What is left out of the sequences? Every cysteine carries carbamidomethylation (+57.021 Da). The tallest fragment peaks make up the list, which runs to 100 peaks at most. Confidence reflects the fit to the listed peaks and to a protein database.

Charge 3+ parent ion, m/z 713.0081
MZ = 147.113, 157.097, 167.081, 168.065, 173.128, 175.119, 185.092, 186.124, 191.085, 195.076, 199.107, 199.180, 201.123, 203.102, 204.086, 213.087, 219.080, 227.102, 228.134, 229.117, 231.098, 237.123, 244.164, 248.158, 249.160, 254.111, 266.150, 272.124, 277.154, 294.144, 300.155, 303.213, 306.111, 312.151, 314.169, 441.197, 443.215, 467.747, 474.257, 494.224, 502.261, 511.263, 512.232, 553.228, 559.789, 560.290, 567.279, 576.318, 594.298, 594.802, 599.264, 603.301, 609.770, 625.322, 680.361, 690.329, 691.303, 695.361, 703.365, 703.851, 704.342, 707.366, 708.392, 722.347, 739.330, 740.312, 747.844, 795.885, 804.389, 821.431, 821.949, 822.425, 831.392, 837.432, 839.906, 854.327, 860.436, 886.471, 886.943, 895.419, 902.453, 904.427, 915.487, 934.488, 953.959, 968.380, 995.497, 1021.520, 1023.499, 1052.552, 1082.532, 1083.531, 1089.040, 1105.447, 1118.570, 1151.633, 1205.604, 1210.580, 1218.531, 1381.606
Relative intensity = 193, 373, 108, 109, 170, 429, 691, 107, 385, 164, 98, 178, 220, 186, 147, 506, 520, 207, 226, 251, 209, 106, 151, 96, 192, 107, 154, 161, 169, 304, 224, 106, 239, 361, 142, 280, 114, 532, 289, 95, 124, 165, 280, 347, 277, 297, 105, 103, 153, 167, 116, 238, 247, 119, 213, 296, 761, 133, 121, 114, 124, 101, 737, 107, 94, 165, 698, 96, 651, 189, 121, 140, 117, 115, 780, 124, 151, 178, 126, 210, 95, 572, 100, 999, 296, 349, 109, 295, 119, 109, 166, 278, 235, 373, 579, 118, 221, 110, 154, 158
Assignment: ETVEALIYLHNNHCMHR
ID confidence: 99%
Other candidates: nothing close
Modified residues: only the fixed ones | Molecular formula: C91H141N29O27S2 | Calculated monoisotopic mass: 2135.9993 Da | Share of listed intensity explained: 37% | Backbone bonds with an ion: 12 of 16 | Order not shown by the fragments: E1-T2, H13-C14, M15-H16
Ion assignments: 175.119 -> y1 | 203.102 -> a2 | 213.087 -> b2-18 | 231.098 -> b2 | 300.155 -> int VEA | 312.151 -> b3-18 | 314.169 -> int EAL | 441.197 -> b4-18 | 443.215 -> y3 | 512.232 -> b5-18 | 553.228 -> y8^2 | 609.770 -> y9^2 | 625.322 -> b6-18 | 691.303 -> y10^2 | 739.330 -> y11-17^2 | 740.312 -> y5 | 747.844 -> y11^2 | 804.389 -> y12^2 | 831.392 -> y13-17^2 | 839.906 -> y13^2 | 895.419 -> y14-18^2 | 904.427 -> y14^2 | 953.959 -> y15^2 | 968.380 -> y7 | 1105.447 -> y8 | 1218.531 -> y9 | 1381.606 -> y10

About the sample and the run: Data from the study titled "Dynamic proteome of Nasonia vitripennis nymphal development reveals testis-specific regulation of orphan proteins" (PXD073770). Sample species: Nasonia vitripennis. Digestion was done with trypsin. The mass spectrometer used for acquisition was Q Exactive HF.